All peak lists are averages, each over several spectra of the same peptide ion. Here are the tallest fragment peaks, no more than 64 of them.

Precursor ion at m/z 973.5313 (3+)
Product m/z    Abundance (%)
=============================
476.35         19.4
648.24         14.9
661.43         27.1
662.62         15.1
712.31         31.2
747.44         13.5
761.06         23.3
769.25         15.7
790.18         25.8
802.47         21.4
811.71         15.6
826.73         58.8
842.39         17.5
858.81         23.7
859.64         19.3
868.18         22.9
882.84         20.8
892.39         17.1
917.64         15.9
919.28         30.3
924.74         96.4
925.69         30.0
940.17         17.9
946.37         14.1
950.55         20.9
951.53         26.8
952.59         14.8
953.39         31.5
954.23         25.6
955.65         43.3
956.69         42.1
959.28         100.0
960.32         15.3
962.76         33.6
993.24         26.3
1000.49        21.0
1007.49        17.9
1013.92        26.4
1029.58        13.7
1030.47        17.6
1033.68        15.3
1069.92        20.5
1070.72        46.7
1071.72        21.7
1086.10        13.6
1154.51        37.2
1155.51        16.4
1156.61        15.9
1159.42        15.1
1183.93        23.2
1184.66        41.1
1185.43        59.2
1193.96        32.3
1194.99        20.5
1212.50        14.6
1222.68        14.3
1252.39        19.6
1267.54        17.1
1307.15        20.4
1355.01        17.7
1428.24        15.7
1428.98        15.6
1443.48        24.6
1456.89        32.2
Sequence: (itraq8)-K(itraq8)VDYPLVLDIFDLC(cam)SEDLR (confidence 0.99)
Elemental formula: C118[13C]14H212N30[15N]2O39S
Backbone bonds with an ion: 9 of 18
Source protein: Ubiquitin carboxyl-terminal hydrolase 6 (UBP6, Q949Y0)
Residues: 326-344
Matched peaks:
476.35	b3^2
712.31	b7^2
769.25	b8^2
826.73	b9^2
892.39	y7
951.53	b3
952.59	b3 isotope
1007.49	y8
1070.72	b13^2
1154.51	y9
1155.51	y9 isotope
1185.43	b15-H2O^2
1193.96	b15^2
1267.54	y10

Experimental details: Sample: Arabidopsis thaliana. Peptides were fragmented with CID. MS2 resolution: low (0.5 m/z tolerance).